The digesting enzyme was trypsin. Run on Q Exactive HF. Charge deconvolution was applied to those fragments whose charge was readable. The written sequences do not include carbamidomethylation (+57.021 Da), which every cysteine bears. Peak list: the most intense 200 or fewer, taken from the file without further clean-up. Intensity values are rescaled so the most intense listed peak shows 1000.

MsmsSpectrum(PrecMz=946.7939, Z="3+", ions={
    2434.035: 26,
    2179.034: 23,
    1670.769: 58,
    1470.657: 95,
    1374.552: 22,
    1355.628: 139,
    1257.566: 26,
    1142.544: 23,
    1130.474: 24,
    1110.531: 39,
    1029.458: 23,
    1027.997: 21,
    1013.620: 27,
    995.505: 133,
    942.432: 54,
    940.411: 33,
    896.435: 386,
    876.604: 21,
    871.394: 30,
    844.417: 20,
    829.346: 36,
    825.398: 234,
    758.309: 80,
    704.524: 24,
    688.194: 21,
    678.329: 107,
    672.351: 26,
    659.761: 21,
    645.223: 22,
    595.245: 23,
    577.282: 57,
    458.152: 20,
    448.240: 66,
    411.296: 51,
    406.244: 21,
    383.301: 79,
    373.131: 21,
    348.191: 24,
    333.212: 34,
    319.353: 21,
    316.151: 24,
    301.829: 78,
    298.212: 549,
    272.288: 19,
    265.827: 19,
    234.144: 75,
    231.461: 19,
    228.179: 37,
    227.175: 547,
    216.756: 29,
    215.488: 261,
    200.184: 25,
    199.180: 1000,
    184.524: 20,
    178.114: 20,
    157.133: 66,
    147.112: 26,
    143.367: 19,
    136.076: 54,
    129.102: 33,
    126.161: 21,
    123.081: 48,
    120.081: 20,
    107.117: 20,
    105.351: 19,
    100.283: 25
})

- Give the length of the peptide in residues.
  Its length is 26 residues.

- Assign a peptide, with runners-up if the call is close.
  1. LIALYDDNHISIDGSTDVAFTEDVSK: almost certain, 99%

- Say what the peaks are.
  120.081 is immonium F | 129.102 is y1-H2O | 136.076 is immonium Y | 147.112 is y1 | 199.180 is a2 | 200.184 is a2 iso1 | 227.175 is b2 | 228.179 is b2 iso1 | 234.144 is y2 | 298.212 is b3 | 316.151 is SID internal | 333.212 is y3 | 348.191 is ALY internal | 383.301 is a4 | 411.296 is b4 | 448.240 is y4 | 577.282 is y5 | 678.329 is y6 | 825.398 is y7 | 896.435 is y8 | 995.505 is y9 | 1110.531 is y10 | 1355.628 is y13 | 1470.657 is y14 | 1670.769 is y16

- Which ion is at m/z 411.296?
  m/z 411.296 is b4: the first 4 residues (LIAL), charge 1+.

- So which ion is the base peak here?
  The peak at m/z 199.180 is assigned to a2, which represents the first 2 residues (LI), charge 1+, minus CO.

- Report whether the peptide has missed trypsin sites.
  It has none.